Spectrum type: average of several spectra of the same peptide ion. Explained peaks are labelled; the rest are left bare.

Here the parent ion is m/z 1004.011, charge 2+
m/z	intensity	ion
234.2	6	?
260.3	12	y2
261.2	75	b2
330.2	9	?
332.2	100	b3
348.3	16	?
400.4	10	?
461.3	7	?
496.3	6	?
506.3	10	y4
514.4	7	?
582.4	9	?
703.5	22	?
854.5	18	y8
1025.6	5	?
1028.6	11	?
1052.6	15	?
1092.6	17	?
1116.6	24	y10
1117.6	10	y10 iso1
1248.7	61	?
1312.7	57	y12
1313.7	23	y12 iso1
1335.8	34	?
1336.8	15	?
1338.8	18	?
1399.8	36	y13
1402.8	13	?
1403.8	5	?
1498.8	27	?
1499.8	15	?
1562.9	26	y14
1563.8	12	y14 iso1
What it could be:
  LFAIYSPVFDSSSSM(+15.99)VLK 99%
Modifications: oxidation on M15
Chemical formula: C93H143N19O28S
Share of listed intensity explained: 55%
Bond coverage: 9 of 17

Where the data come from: Sampled organism(s): Zea mays. MS2 fragmentation method: HCD. Fragments were measured at unit resolution, so match them within 0.5 m/z.